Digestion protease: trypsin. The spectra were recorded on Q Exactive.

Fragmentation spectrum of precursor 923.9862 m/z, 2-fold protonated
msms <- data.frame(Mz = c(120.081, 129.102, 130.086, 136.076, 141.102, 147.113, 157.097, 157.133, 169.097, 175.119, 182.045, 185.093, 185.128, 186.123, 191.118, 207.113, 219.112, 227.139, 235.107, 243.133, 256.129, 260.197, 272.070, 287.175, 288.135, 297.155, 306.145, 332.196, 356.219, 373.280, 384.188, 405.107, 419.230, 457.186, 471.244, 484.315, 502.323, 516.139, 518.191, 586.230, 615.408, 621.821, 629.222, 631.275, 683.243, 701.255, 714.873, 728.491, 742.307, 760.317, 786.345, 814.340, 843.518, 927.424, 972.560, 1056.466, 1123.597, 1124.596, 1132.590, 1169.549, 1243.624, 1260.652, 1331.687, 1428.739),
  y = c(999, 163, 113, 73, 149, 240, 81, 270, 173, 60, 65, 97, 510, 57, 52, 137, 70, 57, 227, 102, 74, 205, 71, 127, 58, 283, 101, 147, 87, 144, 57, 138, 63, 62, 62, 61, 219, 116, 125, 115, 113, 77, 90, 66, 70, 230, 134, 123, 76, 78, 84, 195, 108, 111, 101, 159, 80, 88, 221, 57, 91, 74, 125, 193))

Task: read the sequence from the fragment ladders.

Neutral precursor mass: 1845.958 Da, from m/z 923.9862 at charge 2+.

y series from the C-terminal end, starting value H2O + H+ (19.018):
y1 147.113: +128.095 = K
y2 260.197: +113.084 = L/I
y3 373.280: +113.083 = L/I
y4 502.323: +129.043 = E
y5 615.408: +113.085 = L/I
y6 728.491: +113.083 = L/I
y7 843.518: +115.027 = D
y8 972.560: +129.042 = E
y9 1132.590: +160.030 = C(+57.02)
y10 1260.652: +128.062 = Q
y11 1331.687: +71.035 = A
y12 1428.739: +97.052 = P
From the final y ion to the whole peptide (MH+): 418.23 = an open gap

The b series is read from the N-terminus and starts from a proton (1.007):
b2 185.128: +184.121 = a gap that may be A + L/I (this step gives no order)
b3 332.196: +147.068 = F
b4 419.230: +87.034 = S

Together the steps give (184.121 Da)FSPAQC(cam)EDLLELLK, with each open stretch written as its mass. Read L as L or I.

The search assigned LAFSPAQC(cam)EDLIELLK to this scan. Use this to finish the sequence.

184.121 = LA (calculated 184.121)
Calculated mass 1845.955 Da; observed 1845.958 Da.

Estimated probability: 99%
Marked peaks: Imm-F 120.081 | y1-18 129.102 | y1-17 130.086 | internal-PA-28 141.102 | y1 147.113 | internal-SP-28 157.097 | a2 157.133 | internal-PA 169.097 | internal-SP 185.093 | b2 185.128 | internal-AF-28 191.118 | internal-FS-28 207.113 | internal-AF 219.112 | internal-FS 235.107 | internal-IE 243.133 | internal-SPA 256.129 | y2 260.197 | internal-AFS-18 288.135 | internal-PAQ 297.155 | internal-AFS 306.145 | b3 332.196 | internal-LIE 356.219 | y3 373.280 | internal-SPAQ 384.188 | internal-C(cam)ED 405.107 | b4 419.230 | internal-PAQC(cam) 457.186 | internal-EDLI 471.244 | y4-18 484.315 | y4 502.323 | internal-C(cam)EDL 518.191 | internal-PAQC(cam)E 586.230 | y5 615.408 | y10-18^2 621.821 | internal-PAQC(cam)ED 701.255 | y12^2 714.873 | y6 728.491 | y7 843.518 | y8 972.560 | y9 1132.590 | y10-17 1243.624 | y10 1260.652 | y11 1331.687 | y12 1428.739